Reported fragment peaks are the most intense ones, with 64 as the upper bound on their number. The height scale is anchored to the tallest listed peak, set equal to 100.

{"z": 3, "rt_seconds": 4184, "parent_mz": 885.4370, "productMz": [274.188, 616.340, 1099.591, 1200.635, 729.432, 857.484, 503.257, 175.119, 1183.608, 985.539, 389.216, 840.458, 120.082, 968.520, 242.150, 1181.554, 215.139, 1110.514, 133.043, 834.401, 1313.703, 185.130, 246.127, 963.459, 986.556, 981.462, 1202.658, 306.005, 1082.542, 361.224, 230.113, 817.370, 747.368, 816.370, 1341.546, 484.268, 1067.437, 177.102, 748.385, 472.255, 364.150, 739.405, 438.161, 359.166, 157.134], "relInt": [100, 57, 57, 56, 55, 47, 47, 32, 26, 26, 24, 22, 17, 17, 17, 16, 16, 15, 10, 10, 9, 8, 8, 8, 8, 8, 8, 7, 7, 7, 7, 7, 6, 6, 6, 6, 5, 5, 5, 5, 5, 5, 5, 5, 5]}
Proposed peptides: {"LAGFTQESFEAC(+57.02)LTNQQLLNDVR": "99%"}
Molecular formula: C114H180N32O39S | Precursor mass error: +3.2 ppm | Matched intensity: 90% | Cleavages seen: 18 of 22 | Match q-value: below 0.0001 | Protein match: Twin-arginine translocation signal domain protein (BruAb1_0518, Q57EM5) | Order not fixed by the main ion series: L1-A2, T5-E7, N20-D21
Fragment ions: 175.119 = y_1, 274.188 = y_2, 503.257 = y_4, 616.340 = y_5, 729.432 = y_6, 857.484 = y_7, 985.539 = y_8, 1099.591 = y_9, 1200.635 = y_10, 1313.703 = y_11, 185.130 = b_2, 242.150 = b_3, 389.216 = b_4, 747.368 = b_7, 834.401 = b_8, 981.462 = b_9, 1110.514 = b_10, 1181.554 = b_11, 840.458 = y_7-NH3, 968.520 = y_8-NH3, 484.268 = y_8-H2O^2, 1183.608 = y_10-NH3, 472.255 = b_5-H2O, 817.370 = b_8-NH3, 963.459 = b_9-H2O, 157.134 = a_2, 361.224 = a_4, 215.139 = int LT, 230.113 = int TQ, 364.150 = int ESF, 120.082 = immonium F, 133.043 = immonium C(cam)

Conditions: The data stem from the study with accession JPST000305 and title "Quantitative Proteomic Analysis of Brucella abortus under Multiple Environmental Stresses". Sample from Brucella abortus. Experimental condition: strain: 104-M; material: cells. Digestion enzyme: trypsin. Spectra were acquired on Q Exactive.